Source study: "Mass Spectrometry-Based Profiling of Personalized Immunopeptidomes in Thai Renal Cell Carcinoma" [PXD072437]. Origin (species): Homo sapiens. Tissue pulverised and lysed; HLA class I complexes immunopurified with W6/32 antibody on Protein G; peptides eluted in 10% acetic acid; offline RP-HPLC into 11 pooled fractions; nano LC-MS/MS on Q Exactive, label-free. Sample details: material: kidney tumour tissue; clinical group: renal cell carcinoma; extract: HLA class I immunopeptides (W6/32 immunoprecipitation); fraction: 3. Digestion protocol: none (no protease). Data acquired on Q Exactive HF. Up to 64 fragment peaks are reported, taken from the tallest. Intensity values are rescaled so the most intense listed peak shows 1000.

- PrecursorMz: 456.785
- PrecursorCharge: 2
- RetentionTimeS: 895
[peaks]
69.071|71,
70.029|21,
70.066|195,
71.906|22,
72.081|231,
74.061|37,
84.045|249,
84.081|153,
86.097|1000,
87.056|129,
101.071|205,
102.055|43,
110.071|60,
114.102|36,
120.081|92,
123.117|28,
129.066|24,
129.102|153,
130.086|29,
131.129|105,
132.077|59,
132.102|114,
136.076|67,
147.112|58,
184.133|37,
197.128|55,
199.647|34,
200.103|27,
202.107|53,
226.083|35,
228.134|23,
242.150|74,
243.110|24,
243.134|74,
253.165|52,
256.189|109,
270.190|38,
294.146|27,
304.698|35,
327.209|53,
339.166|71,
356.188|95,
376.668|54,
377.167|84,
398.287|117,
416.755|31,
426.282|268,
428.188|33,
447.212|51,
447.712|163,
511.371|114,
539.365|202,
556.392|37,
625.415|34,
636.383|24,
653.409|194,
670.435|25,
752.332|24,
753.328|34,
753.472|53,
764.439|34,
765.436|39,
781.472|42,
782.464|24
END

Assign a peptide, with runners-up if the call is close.
IRGVINQL
Reliability: 99%

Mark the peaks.
132.102 y1; 270.190 b2; 426.282 b4; 539.365 b5; 653.409 b6; 781.472 b7; 242.150 y2-18; 243.134 y2-17; 253.165 b2-17; 636.383 b6-17; 764.439 b7-17; 398.287 a4; 511.371 a5; 625.415 a6; 753.472 a7; 228.134 internal-IN; 243.110 internal-NQ; 72.081 Imm-V; 84.045 Imm-Q-17; 86.097 Imm-L/I; 87.056 Imm-N; 101.071 Imm-Q

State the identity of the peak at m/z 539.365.
For m/z 539.365, the assignment is b5: the first 5 residues (IRGVI), charge 1+.

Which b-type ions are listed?
b2, b4, b5, b6 and b7.

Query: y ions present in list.
y1.